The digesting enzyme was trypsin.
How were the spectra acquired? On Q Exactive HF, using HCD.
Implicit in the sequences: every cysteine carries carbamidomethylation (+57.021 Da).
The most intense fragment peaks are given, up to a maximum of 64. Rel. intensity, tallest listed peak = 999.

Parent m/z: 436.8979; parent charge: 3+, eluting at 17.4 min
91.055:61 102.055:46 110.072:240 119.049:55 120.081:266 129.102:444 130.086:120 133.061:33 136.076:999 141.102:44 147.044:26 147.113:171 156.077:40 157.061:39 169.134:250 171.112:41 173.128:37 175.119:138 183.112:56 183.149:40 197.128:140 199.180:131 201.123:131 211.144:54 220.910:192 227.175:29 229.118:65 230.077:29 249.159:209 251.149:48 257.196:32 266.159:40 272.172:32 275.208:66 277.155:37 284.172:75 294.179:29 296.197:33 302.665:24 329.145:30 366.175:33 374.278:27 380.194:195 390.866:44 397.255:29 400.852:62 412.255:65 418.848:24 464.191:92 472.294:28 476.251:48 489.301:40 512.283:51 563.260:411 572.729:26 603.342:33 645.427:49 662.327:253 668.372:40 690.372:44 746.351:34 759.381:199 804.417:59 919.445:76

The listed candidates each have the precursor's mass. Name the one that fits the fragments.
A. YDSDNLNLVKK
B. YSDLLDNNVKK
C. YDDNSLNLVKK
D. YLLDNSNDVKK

Option D.

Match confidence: near certain, 99%
Explained peaks:
129.10: y1-H2O+
130.09: y1-NH3+
136.08: immonium Y
147.11: y1+
249.16: a2+
257.20: y2-H2O+
275.21: y2+
277.16: b2+
329.15: internal-NDV
374.28: y3+
489.30: y4+
603.34: y5+
690.37: y6+
804.42: y7+
919.45: y8+